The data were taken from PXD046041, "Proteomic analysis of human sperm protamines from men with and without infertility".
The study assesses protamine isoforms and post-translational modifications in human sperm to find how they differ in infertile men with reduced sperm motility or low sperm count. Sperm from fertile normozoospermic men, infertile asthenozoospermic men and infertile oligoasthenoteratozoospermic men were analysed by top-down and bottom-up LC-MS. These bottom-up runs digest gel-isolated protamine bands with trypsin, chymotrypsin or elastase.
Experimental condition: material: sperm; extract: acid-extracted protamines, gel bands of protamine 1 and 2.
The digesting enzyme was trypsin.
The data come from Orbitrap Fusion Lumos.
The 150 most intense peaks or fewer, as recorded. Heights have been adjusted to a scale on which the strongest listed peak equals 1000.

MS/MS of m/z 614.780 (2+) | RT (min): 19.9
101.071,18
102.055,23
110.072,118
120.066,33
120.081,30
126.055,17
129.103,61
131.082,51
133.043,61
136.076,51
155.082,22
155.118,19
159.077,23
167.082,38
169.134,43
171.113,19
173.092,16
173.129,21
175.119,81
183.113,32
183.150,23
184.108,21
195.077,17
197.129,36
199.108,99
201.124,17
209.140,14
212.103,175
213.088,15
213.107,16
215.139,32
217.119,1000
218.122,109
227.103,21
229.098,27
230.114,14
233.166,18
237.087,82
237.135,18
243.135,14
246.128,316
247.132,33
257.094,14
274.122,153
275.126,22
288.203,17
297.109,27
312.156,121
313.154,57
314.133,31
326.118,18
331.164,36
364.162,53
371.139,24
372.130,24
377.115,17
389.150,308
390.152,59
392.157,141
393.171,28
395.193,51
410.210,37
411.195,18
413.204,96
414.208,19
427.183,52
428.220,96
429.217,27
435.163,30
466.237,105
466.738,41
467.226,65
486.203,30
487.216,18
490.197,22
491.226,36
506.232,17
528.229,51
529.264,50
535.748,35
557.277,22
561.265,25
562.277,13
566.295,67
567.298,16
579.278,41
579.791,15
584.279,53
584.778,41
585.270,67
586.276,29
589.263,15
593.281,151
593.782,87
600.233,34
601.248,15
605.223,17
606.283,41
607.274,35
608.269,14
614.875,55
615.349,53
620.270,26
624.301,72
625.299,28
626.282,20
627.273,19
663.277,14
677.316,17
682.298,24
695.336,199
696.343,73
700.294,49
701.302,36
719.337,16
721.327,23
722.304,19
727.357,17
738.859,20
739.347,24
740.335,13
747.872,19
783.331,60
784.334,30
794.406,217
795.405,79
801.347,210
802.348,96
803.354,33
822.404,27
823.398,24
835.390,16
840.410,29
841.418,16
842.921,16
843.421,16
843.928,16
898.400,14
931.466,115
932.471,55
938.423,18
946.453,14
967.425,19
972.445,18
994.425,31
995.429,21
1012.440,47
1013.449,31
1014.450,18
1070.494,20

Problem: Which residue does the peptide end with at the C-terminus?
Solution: Threonine (T)

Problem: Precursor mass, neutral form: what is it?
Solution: Using (m/z − 1.00728) × 2, the mass is 1227.545 Da.

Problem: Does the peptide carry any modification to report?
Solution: Yes, it is modified: carbamidomethylation on C1.

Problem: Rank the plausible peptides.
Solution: C[Carbamidomethyl]LDPVDTPNPT [99%]

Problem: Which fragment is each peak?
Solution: 102.055 y1-H2O, 120.066 y1, 133.043 a1, 169.134 internal PV-CO, 184.108 internal PN-CO, 197.129 internal PV, 199.108 y2-H2O, 212.103 internal PN, 213.088 internal DP, 213.107 internal PN iso1, 217.119 y2, 218.122 y2 iso1, 246.128 a2, 247.132 a2 iso1, 274.122 b2, 275.126 b2 iso1, 312.156 internal DPV, 313.154 y3-H2O, 314.133 y3-NH3, 331.164 y3, 371.139 b3-H2O, 389.150 b3, 390.152 b3 iso1, 410.210 y4-H2O, 413.204 internal PVDT, 414.208 internal PVDT iso1, 427.183 internal DPVD, 428.220 y4, 486.203 b4, 529.264 y5, 557.277 a5, 585.270 b5, 586.276 b5 iso1, 624.301 internal PVDTPN, 625.299 internal PVDTPN iso1, 626.282 y6-H2O, 700.294 b6, 701.302 b6 iso1, 783.331 b7-H2O, 784.334 b7-H2O iso1, 801.347 b7, 802.348 b7 iso1, 803.354 b7 iso2, 822.404 y8-H2O, 840.410 y8, 841.418 y8 iso1, 898.400 b8, 938.423 y9-NH3, 994.425 b9-H2O, 995.429 b9-H2O iso1, 1012.440 b9, 1013.449 b9 iso1, 1014.450 b9 iso2

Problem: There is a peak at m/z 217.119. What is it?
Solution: Ion: y2. m/z: 217.119. Corresponds to the last 2 residues (PT), charge 1+.